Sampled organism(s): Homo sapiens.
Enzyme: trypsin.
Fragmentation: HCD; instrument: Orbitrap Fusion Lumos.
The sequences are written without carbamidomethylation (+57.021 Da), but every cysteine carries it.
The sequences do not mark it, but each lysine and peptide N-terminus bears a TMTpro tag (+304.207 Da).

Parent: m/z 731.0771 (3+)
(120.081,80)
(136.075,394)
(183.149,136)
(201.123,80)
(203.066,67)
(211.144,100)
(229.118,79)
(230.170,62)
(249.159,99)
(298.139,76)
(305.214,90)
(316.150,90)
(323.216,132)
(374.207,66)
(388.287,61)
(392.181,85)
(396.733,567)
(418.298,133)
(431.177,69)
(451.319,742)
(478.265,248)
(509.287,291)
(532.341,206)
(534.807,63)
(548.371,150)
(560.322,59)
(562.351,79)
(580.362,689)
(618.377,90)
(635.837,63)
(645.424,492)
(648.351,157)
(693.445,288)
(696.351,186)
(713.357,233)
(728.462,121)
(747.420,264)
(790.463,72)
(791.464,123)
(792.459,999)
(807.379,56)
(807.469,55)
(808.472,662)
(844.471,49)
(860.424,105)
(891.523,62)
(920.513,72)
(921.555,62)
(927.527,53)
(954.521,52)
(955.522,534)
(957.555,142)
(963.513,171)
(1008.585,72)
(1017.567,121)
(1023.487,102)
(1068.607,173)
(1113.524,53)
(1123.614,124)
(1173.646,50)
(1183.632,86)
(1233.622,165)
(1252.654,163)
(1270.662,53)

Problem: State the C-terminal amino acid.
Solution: Lysine, K.

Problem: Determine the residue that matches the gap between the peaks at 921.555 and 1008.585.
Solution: A difference of 87.030 is observed; it matches serine (S), residue mass 87.032.

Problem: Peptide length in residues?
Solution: The peptide is 13 residues long.

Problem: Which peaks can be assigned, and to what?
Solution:
- Y immonium, 136.08
- SI internal, 201.12
- DS internal, 203.07
- ID internal, 229.12
- IDS-H2O internal, 298.14
- intact tag, 305.21
- IDS internal, 316.15
- YID internal, 392.18
- b1, 418.30
- DSID internal, 431.18
- y1, 451.32
- b2, 532.34
- y2-H2O, 562.35
- y2, 580.36
- b3, 645.42
- y3, 693.45
- b4-CH4SO, 728.46
- y4-H2O, 790.46
- b4, 792.46
- y4, 808.47
- b5-CH4SO, 891.52
- y5, 921.56
- a5, 927.53
- b5, 955.52
- y6, 1008.59
- b6, 1068.61
- y7, 1123.61
- b7, 1183.63
- b8-H2O, 1252.65
- b8, 1270.66

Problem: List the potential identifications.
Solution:
- LNLM(+15.99)YIDSIDLEK 0.99

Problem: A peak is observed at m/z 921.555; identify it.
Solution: mz=921.555; ion=y5; description=the last 5 residues (IDLEK), charge 1+